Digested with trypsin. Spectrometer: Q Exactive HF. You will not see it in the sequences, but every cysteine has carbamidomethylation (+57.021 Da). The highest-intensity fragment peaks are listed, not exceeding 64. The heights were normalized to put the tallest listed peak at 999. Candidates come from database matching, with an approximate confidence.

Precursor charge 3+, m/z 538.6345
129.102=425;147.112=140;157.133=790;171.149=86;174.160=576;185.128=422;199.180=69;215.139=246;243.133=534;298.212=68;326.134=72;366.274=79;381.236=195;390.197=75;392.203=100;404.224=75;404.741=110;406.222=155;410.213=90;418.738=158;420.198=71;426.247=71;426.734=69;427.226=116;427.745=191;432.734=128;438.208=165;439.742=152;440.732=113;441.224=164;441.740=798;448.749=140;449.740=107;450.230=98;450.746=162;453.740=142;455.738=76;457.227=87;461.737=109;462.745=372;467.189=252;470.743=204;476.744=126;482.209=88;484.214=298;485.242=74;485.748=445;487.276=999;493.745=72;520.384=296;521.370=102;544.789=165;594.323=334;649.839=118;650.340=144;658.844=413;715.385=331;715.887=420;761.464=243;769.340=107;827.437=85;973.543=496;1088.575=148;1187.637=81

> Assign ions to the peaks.
147.112 is y1+; 761.464 is y6+; 381.236 is y6++; 973.543 is y8+; 487.276 is y8++; 1088.575 is y9+; 544.789 is y9++; 1187.637 is y10+; 594.323 is y10++; 658.844 is y11++; 715.385 is y12++; 185.128 is b2+; 298.212 is b3+; 129.102 is y1-H2O+; 649.839 is y11-H2O++; 157.133 is a2+; 457.227 is LEVD internal; 650.340 is y11-H2O++ iso1; 715.887 is y12++ iso1

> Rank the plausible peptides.
ALLEVDPDFRTPLK
Est. probability: 0.99
Could also be: none